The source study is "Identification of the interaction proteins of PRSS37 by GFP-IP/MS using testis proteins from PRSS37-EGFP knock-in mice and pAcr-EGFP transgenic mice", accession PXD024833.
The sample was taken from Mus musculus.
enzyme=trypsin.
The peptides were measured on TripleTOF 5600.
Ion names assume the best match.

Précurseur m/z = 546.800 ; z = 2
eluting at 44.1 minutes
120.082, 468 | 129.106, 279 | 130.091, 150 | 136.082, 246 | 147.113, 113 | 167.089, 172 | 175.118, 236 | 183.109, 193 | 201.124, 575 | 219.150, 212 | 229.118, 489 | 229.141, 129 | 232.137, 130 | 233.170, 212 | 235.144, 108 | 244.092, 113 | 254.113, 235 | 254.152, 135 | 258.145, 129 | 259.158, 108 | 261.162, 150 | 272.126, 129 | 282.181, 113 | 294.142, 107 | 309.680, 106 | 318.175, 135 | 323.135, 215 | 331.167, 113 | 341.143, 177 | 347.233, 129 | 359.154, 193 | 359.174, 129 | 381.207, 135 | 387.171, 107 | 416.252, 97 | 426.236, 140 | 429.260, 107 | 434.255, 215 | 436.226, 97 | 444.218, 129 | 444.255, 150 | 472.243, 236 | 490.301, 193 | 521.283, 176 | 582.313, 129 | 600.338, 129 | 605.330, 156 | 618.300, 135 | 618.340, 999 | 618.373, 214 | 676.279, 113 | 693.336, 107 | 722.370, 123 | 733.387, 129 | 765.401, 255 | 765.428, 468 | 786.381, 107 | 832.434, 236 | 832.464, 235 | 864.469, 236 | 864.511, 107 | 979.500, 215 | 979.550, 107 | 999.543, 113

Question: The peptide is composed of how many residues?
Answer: Peptide length = 10 residues.

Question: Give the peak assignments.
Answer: [(147.113, "y1 +K"), (347.233, "y3 +SI"), (434.255, "y4 +S"), (521.283, "y5 +S"), (618.340, "y6 +P"), (309.680, "y6++"), (765.401, "y7 +F"), (864.469, "y8 +V"), (979.500, "y9 +D"), (229.118, "b2 +LD"), (416.252, "y4-H2O"), (600.338, "y6-H2O"), (201.124, "a2"), (359.154, "internal PSSS"), (120.082, "F immonium")]

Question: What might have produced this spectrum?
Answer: LDVFPSSSIK
ID confidence: confident

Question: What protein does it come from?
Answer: Zinc finger B-box domain-containing protein 1 (Zbbx, Q0P5X5), residues 482 to 491.

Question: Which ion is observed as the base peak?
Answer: What appears at m/z 618.340 is y6, namely the last 6 residues (PSSSIK), charge 1+.